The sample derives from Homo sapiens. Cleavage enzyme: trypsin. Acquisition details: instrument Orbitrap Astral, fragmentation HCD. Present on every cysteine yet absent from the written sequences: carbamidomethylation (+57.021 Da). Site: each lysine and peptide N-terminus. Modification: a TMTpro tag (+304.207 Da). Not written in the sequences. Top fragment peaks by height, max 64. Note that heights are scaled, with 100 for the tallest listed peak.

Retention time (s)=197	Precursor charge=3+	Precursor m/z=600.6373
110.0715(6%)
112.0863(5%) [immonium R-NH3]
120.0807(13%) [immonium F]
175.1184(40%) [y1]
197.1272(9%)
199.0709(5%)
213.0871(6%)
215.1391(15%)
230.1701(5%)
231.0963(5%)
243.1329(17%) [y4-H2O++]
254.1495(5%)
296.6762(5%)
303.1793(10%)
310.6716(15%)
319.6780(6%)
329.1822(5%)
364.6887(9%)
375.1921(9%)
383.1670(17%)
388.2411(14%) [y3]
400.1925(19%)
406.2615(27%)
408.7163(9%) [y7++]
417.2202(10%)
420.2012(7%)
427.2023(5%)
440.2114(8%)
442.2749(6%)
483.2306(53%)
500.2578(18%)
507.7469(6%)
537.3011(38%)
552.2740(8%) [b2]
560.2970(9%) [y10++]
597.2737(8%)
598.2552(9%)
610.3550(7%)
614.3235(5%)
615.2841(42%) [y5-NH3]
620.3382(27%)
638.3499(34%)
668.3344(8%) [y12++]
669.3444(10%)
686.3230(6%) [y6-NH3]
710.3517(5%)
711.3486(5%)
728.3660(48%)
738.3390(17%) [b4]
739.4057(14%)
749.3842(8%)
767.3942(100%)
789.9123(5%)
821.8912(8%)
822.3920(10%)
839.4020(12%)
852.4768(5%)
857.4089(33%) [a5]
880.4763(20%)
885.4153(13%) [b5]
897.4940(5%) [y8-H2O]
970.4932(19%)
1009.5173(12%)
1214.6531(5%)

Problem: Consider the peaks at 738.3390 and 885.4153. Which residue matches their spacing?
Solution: It works out to 147.0763, which fits phenylalanine (F) (residue mass 147.0684).

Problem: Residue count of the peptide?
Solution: Residues: 13.

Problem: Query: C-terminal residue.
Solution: Arginine, i.e. R.

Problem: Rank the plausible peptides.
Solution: CSEGFVLAEDGRR, probability 99%